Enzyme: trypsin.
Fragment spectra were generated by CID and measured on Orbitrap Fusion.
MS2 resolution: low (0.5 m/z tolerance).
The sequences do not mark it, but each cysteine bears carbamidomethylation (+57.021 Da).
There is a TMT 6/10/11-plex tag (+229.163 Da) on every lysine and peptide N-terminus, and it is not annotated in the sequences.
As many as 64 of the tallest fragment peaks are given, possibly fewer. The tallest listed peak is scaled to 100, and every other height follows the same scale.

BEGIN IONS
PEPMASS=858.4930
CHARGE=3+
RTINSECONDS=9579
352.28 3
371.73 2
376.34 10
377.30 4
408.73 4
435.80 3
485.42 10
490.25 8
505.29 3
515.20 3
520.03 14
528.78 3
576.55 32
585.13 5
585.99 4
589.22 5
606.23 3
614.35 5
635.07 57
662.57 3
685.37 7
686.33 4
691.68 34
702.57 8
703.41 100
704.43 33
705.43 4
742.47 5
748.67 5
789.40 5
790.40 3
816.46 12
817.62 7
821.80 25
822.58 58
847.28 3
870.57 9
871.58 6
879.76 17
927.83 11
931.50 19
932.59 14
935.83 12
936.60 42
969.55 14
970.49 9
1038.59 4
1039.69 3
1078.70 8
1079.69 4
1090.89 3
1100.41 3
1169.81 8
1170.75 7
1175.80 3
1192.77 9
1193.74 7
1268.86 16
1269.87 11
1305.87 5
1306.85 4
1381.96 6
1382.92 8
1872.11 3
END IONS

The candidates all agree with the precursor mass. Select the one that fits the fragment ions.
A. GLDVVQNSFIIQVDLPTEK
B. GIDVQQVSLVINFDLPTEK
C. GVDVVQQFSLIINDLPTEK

The answer is B.

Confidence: 99%
Ion assignments: 352.28: y4^2; 376.34: y1; 408.73: y5^2; 485.42: b7^2; 505.29: y2; 515.20: b3; 576.55: b9-H2O^2; 614.35: b4; 635.07: b10^2; 685.37: y4-H2O; 686.33: y4-H2O M+1; 691.68: b11^2; 703.41: y4; 704.43: y4 M+1; 742.47: b5; 748.67: b12^2; 816.46: y5; 817.62: y5 M+1; 821.80: b13^2; 870.57: b6; 879.76: b14^2; 931.50: y6; 932.59: y6 M+1; 935.83: b15^2; 969.55: b7; 970.49: b7 M+1; 1038.59: b8-H2O; 1078.70: y7; 1079.69: y7 M+1; 1090.89: b18-H2O^2; 1169.81: b9; 1170.75: b9 M+1; 1175.80: y8-NH3; 1192.77: y8; 1193.74: y8 M+1; 1268.86: b10; 1269.87: b10 M+1; 1305.87: y9; 1306.85: y9 M+1; 1381.96: b11